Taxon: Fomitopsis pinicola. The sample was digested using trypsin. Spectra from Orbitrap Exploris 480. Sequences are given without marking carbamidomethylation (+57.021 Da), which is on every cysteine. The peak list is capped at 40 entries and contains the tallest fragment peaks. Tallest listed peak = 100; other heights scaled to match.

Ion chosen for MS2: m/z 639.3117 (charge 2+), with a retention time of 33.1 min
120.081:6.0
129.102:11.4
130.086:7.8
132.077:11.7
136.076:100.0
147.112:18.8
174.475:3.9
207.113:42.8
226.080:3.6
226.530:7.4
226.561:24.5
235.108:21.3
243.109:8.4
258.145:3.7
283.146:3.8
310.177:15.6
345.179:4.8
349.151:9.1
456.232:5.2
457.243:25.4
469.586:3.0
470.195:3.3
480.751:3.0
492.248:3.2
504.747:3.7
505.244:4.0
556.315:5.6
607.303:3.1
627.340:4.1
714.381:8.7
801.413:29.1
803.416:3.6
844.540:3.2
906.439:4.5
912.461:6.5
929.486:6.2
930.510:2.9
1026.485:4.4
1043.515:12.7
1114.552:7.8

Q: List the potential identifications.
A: YANQSSAVFYK - 0.99

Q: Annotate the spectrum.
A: imm(Y) 136.08, a2 207.11, y7 801.41, y3 457.24, b2 235.11, y1 147.11, y2 310.18, y9 1043.52, y1-H2O 129.10, b3 349.15, y6 714.38, NQ internal 243.11, y10 1114.55, y1-NH3 130.09, imm(F) 120.08, y4 556.32, y8-H2O++ 456.23, SSAV internal 345.18, y9-NH3 1026.49, SAV internal 258.15

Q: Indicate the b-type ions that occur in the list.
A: b2 and b3.

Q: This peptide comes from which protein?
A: NADP-dependent oxidoreductase domain-containing protein (FOMPIDRAFT_1021762, S8G2E3, Fomitopsis schrenkii), residues 242 to 252.

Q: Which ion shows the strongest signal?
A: The ion imm(Y) accounts for m/z 136.076: the immonium ion of tyrosine.

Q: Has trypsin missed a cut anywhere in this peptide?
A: No, none.